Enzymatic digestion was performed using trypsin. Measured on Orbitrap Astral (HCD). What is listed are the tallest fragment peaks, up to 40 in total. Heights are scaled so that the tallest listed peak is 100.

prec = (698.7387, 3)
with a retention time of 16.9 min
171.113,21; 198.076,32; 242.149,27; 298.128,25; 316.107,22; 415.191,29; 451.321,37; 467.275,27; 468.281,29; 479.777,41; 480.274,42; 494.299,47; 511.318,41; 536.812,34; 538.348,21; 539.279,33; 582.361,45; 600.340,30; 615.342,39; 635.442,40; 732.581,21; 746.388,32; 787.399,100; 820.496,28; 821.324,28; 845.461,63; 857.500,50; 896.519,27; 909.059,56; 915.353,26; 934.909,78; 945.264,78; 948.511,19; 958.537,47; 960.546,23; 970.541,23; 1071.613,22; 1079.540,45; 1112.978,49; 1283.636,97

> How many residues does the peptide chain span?
A total of 12 residues.

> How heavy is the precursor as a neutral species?
It is 2093.194 Da, since (m/z − 1.00728) × 3 gives that value.

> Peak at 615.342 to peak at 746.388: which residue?
Taking the difference yields 131.046, in agreement with methionine (M), residue mass 131.040.

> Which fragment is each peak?
ion	m/z
y1 +K[TMTpro]	451.321
y3 +AL	635.442
b1 +[TMTpro]-Y	468.281
b2 +F	615.342
b3 +M	746.388
b4 +V	845.461
b5 +L	958.537
b6 +I	1071.613

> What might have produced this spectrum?
1. [TMTpro]-YFMVLIQEMALK[TMTpro] 99%

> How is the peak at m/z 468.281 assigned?
You are looking at b1 at m/z 468.281, which corresponds to the first residue (Y), charge 1+.

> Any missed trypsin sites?
Zero.

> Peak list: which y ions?
y1 and y3.